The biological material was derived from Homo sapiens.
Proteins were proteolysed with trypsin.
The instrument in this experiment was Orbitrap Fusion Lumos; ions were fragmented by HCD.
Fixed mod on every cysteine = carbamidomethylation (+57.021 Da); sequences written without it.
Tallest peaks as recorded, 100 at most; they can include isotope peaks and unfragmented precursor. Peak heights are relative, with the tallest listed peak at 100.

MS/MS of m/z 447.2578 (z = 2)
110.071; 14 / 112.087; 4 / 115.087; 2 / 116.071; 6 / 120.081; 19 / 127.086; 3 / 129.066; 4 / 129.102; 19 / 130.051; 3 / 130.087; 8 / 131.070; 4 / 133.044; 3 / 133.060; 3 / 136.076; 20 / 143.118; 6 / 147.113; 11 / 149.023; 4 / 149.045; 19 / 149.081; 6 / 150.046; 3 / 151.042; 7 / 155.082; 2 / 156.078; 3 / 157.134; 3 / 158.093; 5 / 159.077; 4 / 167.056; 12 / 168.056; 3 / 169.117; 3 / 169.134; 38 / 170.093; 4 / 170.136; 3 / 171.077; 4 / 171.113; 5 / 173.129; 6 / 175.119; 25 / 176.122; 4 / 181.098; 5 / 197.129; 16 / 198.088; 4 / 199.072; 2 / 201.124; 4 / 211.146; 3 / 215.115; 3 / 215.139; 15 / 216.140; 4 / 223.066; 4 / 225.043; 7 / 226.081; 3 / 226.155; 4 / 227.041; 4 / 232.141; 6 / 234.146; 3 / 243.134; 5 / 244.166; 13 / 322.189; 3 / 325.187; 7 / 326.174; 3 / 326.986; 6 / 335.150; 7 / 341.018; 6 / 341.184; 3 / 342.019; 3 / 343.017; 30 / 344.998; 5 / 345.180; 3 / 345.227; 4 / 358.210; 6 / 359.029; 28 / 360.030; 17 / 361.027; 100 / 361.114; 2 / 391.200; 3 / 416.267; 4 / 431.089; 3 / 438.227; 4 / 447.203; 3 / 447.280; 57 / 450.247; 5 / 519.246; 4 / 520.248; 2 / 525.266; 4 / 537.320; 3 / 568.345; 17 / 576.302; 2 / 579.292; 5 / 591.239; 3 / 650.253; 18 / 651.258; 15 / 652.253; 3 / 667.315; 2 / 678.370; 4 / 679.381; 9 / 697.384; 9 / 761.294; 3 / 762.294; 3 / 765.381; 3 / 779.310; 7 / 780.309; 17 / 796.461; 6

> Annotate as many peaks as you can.
147.113 is y1 +K | 244.166 is y2 +P | 358.210 is y3 +N | 568.345 is y5 +PL | 697.384 is y6 +E | 796.461 is y7 +V | 197.129 is b2 +PV | 326.174 is b3 +E | 129.102 is y1-H2O | 130.087 is y1-NH3 | 226.155 is y2-H2O | 341.184 is y3-NH3 | 679.381 is y6-H2O | 169.134 is a2 | 170.136 is a2 M+1

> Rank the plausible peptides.
PVEPLNPK
Probability: 0.99